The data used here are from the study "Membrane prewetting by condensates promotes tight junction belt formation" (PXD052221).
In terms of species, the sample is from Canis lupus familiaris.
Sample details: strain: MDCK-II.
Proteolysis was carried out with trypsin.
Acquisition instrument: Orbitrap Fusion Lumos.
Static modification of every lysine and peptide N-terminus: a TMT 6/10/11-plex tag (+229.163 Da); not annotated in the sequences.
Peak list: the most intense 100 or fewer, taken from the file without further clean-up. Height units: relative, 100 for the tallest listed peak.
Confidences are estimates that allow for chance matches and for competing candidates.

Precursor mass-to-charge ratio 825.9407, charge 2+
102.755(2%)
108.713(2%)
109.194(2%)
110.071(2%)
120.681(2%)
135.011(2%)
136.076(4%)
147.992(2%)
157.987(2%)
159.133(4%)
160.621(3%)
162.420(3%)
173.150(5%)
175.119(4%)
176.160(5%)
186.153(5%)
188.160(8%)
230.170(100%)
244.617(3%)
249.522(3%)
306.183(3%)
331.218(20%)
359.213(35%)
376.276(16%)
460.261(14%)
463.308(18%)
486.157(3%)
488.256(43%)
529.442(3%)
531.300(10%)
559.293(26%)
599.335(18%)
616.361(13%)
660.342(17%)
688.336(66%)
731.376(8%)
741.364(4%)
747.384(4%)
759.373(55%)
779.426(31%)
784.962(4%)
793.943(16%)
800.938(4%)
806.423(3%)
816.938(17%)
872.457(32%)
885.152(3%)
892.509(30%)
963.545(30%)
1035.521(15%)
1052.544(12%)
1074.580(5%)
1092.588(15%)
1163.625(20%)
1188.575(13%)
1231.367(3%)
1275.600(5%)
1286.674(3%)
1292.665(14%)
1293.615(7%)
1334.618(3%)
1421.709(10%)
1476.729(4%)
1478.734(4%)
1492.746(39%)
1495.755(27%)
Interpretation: EEAEALYH[Oxidation]SK (probable)
PTMs: oxidation on H8 | Elemental formula: C67[13C]8H117N15[15N]2O24 | Cleavages seen: 9 of 9 | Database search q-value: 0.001 | Protein's organism: Homo sapiens | Measured neutral mass: 1649.867 Da | Order not shown by the fragments: none
Assignments: [(376.28, "y1"), (463.31, "y2"), (616.36, "y3"), (779.43, "y4"), (892.51, "y5"), (963.55, "y6"), (1092.59, "y7"), (1163.63, "y8"), (1292.67, "y9"), (359.21, "b1"), (488.26, "b2"), (559.29, "b3"), (688.34, "b4"), (759.37, "b5"), (872.46, "b6"), (1035.52, "b7"), (1188.58, "b8"), (1275.60, "b9"), (599.34, "y3-NH3"), (1074.58, "y7-H2O"), (741.36, "b5-H2O"), (331.22, "a1"), (460.26, "a2"), (531.30, "a3"), (660.34, "a4"), (731.38, "a5"), (816.94, "prec-H2O++"), (110.07, "imm H"), (136.08, "imm Y"), (230.17, "cleaved tag")]